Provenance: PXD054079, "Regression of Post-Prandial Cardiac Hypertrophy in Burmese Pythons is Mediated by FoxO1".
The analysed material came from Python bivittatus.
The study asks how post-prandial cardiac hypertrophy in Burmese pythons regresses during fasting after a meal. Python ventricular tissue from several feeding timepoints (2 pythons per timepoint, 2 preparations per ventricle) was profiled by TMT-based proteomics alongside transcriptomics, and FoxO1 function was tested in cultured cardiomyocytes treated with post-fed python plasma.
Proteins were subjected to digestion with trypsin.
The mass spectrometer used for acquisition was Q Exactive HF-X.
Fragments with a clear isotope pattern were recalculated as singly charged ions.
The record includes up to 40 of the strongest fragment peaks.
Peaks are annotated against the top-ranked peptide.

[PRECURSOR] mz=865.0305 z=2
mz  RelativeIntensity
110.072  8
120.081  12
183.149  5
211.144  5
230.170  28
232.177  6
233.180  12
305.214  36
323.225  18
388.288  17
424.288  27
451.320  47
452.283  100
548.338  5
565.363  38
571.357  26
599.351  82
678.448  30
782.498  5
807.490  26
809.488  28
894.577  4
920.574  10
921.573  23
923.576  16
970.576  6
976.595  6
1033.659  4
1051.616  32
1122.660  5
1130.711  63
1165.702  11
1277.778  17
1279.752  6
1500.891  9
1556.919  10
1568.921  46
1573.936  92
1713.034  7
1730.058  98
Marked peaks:
ion	m/z
imm(F)	120.081
internal-PL-28	183.149
internal-PL	211.144
cleaved tag	305.214
a_1	424.288
y_1	451.320
b_1	452.283
y_2-17	548.338
y_2	565.363
a_2	571.357
b_2	599.351
y_3	678.448
y_4	807.490
b_4	809.488
y_5	920.574
y_6	1033.659
b_6	1051.616
y_7	1130.711
y_8	1277.778
Putative IDs:
* (tmtpro)-FFPLLELNK(tmtpro) - near certain
Modified residues: a TMTpro tag on the N-terminus and a TMTpro tag on K9
Molecular formula: C72[13C]14H135N13[15N]4O19
Monoisotopic mass: 1728.0471 Da
Backbone bonds with an ion: 8 of 8
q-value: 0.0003
Residues the ladder does not order: none